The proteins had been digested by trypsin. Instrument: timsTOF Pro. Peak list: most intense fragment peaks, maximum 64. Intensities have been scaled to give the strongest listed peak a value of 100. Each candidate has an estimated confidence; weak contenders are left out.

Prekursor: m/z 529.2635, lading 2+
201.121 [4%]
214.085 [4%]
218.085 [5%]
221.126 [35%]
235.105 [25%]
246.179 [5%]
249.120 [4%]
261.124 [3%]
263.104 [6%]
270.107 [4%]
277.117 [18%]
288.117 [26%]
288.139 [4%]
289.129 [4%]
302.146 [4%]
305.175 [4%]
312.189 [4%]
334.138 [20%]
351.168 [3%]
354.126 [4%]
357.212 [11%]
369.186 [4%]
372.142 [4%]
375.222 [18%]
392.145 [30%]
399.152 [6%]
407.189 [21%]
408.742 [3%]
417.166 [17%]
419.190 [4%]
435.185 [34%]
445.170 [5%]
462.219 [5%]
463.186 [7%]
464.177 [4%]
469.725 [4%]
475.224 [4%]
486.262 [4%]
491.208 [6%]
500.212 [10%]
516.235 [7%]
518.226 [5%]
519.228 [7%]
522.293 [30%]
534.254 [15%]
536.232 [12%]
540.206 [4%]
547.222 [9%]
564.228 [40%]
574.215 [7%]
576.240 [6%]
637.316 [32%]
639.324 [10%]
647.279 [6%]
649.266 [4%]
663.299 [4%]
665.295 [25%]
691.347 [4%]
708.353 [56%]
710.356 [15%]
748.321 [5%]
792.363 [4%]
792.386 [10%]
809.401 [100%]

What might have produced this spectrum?
TFTADFEVK
Match probability: 99%

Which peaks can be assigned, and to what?
- 809.401: y7
- 708.353: y6
- 221.126: a2
- 435.185: internal-FTAD
- 637.316: y5
- 522.293: y4
- 392.145: internal-DFE
- 288.117: internal-TAD
- 665.295: b6-H2O
- 334.138: internal-ADF
- 277.117: internal-FE
- 375.222: y3
- 536.232: b5
- 357.212: y3-H2O
- 491.208: internal-DFEV
- 518.226: b5-H2O
- 246.179: y2
- 270.107: internal-TAD-H2O
- 249.120: b2

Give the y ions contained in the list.
y2, y3, y4, y5, y6 and y7.